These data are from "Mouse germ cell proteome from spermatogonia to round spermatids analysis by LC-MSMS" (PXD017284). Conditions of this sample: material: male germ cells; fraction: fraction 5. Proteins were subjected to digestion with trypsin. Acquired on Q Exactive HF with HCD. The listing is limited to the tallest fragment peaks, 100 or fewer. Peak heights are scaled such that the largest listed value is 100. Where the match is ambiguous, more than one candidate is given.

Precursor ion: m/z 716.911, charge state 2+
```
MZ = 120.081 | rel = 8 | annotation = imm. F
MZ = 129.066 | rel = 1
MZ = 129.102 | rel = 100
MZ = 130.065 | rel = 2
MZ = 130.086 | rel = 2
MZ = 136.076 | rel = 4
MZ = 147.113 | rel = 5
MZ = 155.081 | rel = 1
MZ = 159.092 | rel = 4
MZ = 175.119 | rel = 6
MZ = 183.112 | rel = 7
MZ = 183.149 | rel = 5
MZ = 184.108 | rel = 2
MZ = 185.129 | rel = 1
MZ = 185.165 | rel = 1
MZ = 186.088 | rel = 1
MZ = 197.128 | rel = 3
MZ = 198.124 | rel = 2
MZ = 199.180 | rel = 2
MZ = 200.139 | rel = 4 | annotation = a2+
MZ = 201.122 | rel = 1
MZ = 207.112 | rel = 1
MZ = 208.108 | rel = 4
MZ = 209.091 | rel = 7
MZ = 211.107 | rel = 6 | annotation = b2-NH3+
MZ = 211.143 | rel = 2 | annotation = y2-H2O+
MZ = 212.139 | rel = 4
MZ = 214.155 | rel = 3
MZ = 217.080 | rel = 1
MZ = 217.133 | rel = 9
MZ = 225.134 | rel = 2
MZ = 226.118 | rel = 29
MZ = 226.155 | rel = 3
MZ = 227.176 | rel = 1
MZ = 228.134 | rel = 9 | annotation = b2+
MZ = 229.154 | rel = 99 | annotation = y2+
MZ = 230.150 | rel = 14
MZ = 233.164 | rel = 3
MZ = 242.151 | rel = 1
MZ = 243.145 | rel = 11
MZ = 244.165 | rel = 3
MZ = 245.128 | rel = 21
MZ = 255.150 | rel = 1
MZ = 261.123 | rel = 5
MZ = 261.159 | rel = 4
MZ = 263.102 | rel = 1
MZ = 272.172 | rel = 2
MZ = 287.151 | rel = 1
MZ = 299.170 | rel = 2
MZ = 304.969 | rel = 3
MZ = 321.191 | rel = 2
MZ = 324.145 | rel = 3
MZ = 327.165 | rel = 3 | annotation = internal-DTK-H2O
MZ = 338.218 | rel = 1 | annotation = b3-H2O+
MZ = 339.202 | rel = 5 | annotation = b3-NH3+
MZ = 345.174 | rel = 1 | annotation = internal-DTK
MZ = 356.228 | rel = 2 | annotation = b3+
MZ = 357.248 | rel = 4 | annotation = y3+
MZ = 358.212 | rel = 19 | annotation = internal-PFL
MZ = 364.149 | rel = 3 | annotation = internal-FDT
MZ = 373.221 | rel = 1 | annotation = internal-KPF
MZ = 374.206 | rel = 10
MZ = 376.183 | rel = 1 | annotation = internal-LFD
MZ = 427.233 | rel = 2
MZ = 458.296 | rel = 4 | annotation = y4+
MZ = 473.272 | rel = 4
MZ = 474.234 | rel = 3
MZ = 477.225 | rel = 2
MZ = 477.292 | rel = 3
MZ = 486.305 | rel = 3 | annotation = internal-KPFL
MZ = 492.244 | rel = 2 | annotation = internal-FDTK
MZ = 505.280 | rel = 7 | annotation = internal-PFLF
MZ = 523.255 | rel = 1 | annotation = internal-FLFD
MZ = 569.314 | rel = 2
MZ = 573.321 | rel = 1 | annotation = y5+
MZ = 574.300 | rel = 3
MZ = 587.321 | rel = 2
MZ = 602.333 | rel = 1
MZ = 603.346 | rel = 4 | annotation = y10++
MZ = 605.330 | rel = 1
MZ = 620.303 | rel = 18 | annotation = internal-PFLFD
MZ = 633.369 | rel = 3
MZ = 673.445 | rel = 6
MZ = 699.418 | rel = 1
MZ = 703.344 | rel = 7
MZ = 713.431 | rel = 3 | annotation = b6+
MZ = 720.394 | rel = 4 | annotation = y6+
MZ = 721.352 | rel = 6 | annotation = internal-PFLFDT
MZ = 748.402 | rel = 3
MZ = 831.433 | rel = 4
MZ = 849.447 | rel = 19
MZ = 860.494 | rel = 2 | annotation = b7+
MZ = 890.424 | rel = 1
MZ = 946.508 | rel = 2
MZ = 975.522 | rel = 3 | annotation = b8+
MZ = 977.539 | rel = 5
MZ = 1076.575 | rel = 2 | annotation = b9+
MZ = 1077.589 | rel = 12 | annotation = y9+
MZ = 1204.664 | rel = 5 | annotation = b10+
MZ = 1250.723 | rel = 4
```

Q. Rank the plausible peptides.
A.
#1 LNKPFLFDTKPL | 99%

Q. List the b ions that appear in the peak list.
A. b2, b3, b6, b7, b8, b9 and b10.

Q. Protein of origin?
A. Calnexin (Canx, P35564), residues 136 to 147.

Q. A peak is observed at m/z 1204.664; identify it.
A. m/z 1204.664 is due to b10+, that is, the first 10 residues (LNKPFLFDTK), charge 1+.